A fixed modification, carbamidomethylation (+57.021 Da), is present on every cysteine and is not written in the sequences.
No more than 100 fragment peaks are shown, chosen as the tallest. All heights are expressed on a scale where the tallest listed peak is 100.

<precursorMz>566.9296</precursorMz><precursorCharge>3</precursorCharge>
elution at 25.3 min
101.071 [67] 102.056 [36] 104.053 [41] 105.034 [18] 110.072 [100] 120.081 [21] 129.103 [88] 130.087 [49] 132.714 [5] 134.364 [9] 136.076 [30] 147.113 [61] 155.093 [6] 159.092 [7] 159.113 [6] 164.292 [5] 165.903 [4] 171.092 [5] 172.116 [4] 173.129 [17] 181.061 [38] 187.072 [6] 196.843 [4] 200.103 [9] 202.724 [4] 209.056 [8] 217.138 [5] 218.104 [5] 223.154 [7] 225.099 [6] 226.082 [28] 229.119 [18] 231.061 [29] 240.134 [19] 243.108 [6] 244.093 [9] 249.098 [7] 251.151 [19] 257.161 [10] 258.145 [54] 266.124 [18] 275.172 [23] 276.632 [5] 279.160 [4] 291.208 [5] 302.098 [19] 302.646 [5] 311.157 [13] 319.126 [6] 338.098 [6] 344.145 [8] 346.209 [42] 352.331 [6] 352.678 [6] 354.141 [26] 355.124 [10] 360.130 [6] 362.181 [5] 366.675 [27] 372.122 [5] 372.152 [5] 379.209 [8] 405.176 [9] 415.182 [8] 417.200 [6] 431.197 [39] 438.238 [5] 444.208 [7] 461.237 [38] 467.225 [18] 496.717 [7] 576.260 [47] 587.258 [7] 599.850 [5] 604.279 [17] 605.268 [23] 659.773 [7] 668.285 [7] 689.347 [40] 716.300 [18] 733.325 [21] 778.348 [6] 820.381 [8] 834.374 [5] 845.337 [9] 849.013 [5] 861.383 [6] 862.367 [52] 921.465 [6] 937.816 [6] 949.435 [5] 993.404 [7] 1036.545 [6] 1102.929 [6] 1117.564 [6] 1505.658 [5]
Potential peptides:
#1 QNELHQEMLDDAQK - 0.99
Modified residues: none; Theoretical neutral mass: 1697.7679 Da; Intensity explained: 74%; Bond coverage: 10 of 13; Species: Mus musculus; Neutral mass: 1697.767 Da; Order taken from the database: Q1-N2, L4-Q6
Peak annotations: 101.07: a1, 102.06: Imm-E, 104.05: Imm-M, 110.07: Imm-H, 129.10: y1-H2O, 130.09: y1-NH3, 147.11: y1, 187.07: int. DA, 200.10: int. AQ, 223.15: int. LH-CO, 225.10: b2-H2O, 226.08: b2-NH3, 229.12: int. LD, 231.06: int. DD, 243.11: b2, 244.09: int. NE, 251.15: int. LH, 257.16: y2-H2O, 258.15: y2-NH3, 266.12: int. HQ, 275.17: y2, 302.10: int. DDA, 302.65: b5-H2O++, 344.15: int. LDD, 346.21: y3, 354.14: b3-H2O, 355.12: b3-NH3, 366.68: b6-H2O++, 372.15: b3, 379.21: int. LHQ, 415.18: int. LDDA, 431.20: b7-H2O++, 444.21: y4-NH3, 461.24: y4, 467.23: b4-H2O, 496.72: b8-H2O++, 576.26: y5, 604.28: b5-H2O, 605.27: b5-NH3, 668.29: b11-H2O++, 689.35: y6, 733.33: b6-NH3, 820.38: y7, 861.38: b7-H2O, 862.37: b7-NH3, 949.44: y8, 993.40: b8-NH3

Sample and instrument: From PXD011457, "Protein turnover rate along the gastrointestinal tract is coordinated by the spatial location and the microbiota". The sample was sourced from Mus musculus. The sample: fraction: SAX fraction pH 3. Protein cleavage by trypsin. Method used for fragmentation: HCD.